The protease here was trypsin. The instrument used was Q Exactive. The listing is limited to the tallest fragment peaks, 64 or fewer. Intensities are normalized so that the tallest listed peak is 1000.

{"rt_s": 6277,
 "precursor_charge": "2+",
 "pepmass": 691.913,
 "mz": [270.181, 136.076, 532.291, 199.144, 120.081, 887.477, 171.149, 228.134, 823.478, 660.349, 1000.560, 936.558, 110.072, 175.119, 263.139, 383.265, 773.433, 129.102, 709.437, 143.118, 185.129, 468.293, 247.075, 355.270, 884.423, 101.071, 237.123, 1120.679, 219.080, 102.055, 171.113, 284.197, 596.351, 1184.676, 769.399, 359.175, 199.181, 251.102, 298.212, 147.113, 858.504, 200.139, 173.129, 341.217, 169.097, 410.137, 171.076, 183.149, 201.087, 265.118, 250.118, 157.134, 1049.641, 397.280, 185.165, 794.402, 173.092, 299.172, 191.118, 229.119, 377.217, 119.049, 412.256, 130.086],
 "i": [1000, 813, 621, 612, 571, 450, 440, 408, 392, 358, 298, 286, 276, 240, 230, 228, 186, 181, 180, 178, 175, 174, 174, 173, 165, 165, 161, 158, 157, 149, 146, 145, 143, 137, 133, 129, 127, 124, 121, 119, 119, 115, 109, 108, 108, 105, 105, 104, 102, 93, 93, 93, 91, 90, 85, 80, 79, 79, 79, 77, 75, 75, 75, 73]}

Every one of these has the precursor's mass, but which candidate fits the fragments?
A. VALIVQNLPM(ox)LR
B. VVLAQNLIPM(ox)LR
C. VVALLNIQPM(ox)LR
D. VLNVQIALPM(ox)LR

The answer is C, VVALLNIQPM(ox)LR.

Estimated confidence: 99%
Annotation: 101.071: imm(Q) | 171.149: a2 | 175.119: y1 | 199.144: b2 | 270.181: b3 | 284.197: int(VAL) | 298.212: int(ALL) | 341.217: int(LLN) | 355.270: a4 | 383.265: b4 | 397.280: int(VALL) | 412.256: int(ALLN) | 468.293: y4-64 | 532.291: y4 | 596.351: y5-64 | 660.349: y5 | 709.437: y6-64 | 773.433: y6 | 823.478: y7-64 | 887.477: y7 | 936.558: y8-64 | 1000.560: y8 | 1049.641: y9-64 | 1120.679: y10-64 | 1184.676: y10